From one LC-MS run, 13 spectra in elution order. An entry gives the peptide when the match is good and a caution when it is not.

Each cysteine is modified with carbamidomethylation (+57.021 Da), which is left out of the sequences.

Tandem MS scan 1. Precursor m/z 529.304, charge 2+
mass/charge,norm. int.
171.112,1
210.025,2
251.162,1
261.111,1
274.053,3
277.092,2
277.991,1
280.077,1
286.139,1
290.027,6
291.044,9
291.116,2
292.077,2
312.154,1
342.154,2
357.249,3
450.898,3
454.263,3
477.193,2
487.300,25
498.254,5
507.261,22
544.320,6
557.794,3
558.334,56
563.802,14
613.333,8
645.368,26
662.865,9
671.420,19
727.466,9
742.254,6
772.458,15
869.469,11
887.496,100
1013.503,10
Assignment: AVDTLAGIAAR, near certain, 99%
Interpreted peaks:
y5: 487.300
y6: 558.334
y7: 671.420
y8: 772.458
y9: 887.496
b2: 171.112
b3: 286.139
y9-H2O: 869.469

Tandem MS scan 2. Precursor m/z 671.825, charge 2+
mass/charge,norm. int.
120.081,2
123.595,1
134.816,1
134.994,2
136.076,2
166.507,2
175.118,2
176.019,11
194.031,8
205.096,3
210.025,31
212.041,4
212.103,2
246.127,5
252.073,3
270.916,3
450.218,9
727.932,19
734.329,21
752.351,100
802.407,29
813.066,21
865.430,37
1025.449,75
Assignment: FGICLSSSTQSR, very likely, 90%
Interpreted peaks:
y1: 175.118
y7: 752.351
y8: 865.430
y9: 1025.449
b2: 205.096
y7-H2O: 734.329
immonium F: 120.081

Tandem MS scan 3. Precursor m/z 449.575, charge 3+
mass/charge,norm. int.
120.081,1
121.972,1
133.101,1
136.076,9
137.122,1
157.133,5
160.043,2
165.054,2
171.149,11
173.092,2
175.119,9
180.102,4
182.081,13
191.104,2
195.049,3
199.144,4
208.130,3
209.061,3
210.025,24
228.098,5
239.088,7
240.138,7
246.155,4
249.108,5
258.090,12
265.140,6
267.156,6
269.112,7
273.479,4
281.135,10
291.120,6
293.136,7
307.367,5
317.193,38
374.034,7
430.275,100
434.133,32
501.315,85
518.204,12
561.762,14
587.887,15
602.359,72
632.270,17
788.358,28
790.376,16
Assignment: VVSCADITAIAAR, near certain, 99%
Interpreted peaks:
y1: 175.119
y2: 246.155
y3: 317.193
y4: 430.275
y5: 501.315
y6: 602.359
b2: 199.144
b6: 632.270
a2: 171.149
TA internal: 173.092
SCAD internal: 434.133

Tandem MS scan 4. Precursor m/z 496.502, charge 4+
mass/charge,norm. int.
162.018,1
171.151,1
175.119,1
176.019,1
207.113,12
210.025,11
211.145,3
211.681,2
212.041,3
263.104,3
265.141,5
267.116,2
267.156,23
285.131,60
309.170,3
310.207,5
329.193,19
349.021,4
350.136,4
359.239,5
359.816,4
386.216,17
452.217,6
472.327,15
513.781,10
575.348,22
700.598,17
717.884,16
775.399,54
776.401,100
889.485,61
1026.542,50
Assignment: AGASFDVATHHIYNLGPGR, very likely, 90%
Interpreted peaks:
y1: 175.119
y3: 329.193
y4: 386.216
y7: 776.401
y8: 889.485
y9: 1026.542
y9++: 513.781
y13++: 717.884
y14++: 775.399
FD internal: 263.104
SFD internal: 350.136

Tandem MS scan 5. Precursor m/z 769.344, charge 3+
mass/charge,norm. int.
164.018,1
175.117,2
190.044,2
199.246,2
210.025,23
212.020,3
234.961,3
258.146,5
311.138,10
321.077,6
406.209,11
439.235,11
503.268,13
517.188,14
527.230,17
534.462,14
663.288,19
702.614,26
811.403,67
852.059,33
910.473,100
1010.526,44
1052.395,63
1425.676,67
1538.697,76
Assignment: GKPEWNVVVMNNCDCPMQK, very likely, 90%
Interpreted peaks:
y3: 406.209
y4: 503.268
y5: 663.288
y8: 1052.395
b7: 811.403
b8: 910.473
y2-NH3: 258.146
CPMQ internal: 517.188

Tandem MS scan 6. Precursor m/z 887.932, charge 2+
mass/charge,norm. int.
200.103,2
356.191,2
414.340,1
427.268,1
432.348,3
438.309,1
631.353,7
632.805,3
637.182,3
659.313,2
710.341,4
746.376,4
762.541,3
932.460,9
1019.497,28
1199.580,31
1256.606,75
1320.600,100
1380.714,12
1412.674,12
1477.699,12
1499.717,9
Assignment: AQVGVGPM[Oxidation]SWDANLASR, very likely, 90%
Interpreted peaks:
y6: 631.353
y7: 746.376
y8: 932.460
y9: 1019.497
y12: 1320.600
y13++: 710.341
b2: 200.103
b4: 356.191
y11-CH4SO: 1199.580
y12-CH4SO: 1256.606

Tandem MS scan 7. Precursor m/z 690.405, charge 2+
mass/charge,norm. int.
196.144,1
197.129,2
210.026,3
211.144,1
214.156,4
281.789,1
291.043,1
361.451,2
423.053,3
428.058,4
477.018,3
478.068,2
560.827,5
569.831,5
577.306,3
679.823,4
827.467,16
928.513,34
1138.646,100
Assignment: QIPLTGPQSIIGR, very likely, 90%
Interpreted peaks:
y8: 827.467
y9: 928.513
y11: 1138.646
y11++: 569.831
y11-H2O++: 560.827
a2: 214.156
IP internal: 211.144

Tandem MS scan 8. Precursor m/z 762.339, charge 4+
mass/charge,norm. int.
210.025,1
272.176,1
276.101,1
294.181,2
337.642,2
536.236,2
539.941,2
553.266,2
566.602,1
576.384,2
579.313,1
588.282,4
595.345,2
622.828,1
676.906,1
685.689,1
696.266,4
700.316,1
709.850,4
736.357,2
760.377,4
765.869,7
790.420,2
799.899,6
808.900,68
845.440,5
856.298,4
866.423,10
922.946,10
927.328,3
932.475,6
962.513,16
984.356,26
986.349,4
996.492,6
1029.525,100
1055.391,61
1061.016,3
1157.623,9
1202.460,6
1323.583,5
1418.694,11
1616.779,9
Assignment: KDEYCCAGAFNNPTTCKPSSYSTLFK, near certain, 99%
Interpreted peaks:
y2: 294.181
y5: 595.345
y7: 845.440
y8: 932.475
y9: 1029.525
y10: 1157.623
y10++: 579.313
y12: 1418.694
y12++: 709.850
y13++: 760.377
y14++: 808.900
y16++: 922.946
b4: 536.236
b5: 696.266
b6: 856.298
b7: 927.328
b8: 984.356
b9: 1055.391
b10: 1202.460
y14-H2O++: 799.899
PTTCK internal: 588.282

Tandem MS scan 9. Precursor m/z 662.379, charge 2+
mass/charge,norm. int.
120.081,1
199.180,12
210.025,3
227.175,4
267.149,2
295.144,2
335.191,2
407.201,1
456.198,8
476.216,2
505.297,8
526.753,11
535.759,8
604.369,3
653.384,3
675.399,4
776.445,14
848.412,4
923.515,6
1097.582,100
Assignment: LISSFTAVGLSTK, near certain, 99%
Interpreted peaks:
y3: 335.191
y5: 505.297
y6: 604.369
y7: 675.399
y8: 776.445
y9: 923.515
y11: 1097.582
b2: 227.175
a2: 199.180
immonium F: 120.081

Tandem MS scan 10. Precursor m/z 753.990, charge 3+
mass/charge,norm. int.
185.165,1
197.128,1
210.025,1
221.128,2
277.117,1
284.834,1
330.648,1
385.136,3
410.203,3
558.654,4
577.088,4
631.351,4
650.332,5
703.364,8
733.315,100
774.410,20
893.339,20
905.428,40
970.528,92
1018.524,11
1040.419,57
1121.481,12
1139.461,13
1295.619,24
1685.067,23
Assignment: TFDENADGGLTVFCPGDDAMK, toss-up, 60%
Interpreted peaks:
y7: 733.315
y8: 893.339
y9: 1040.419
b11: 1121.481
a2: 221.128
PGDD internal: 385.136

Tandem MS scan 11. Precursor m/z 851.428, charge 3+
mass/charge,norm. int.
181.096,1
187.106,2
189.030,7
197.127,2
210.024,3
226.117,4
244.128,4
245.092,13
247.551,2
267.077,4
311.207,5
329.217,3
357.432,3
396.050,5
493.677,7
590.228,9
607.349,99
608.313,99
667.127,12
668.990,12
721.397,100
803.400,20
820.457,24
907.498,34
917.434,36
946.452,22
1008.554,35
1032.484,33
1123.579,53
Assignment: VGSIPDSPTGGGIYQDTSVLGVNYR, very likely, 90%
Interpreted peaks:
y5: 608.313
y6: 721.397
y7: 820.457
y8: 907.498
y9: 1008.554
y10: 1123.579
b3: 244.128
b3-H2O: 226.117
SV internal: 187.106

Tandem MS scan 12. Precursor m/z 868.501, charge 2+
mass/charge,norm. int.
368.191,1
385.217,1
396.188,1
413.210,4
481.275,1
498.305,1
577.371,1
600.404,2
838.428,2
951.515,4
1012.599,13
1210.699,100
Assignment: IANNLPTPSEVVQLLK, very likely, 90%
Interpreted peaks:
y5: 600.404
y9: 1012.599
y11: 1210.699
b4: 413.210
b4-NH3: 396.188
a4: 385.217

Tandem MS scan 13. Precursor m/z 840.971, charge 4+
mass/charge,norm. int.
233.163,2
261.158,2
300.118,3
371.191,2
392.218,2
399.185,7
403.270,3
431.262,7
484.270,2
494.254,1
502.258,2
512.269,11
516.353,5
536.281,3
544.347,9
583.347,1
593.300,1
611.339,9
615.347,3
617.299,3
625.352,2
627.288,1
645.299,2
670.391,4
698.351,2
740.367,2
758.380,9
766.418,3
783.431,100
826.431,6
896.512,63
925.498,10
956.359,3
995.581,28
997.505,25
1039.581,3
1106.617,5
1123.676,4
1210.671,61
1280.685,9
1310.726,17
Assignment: IFLGLPAAPGAAGSGFIPSDVLVSQVLPAINGSPK, very likely, 90%
Interpreted peaks:
y5: 502.258
y6: 615.347
y8: 783.431
y8++: 392.218
y9: 896.512
y10: 995.581
y12: 1210.671
b2: 261.158
b4: 431.262
b5: 544.347
b15: 1280.685
y4-NH3: 371.191
y11-NH3: 1106.617
a2: 233.163
a4: 403.270
a5: 516.353
PSD internal: 300.118
PSDV internal: 399.185
PSDVL internal: 512.269
PSDVLV internal: 611.339

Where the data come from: The proteins underwent trypsin digestion. The instrument was Q Exactive.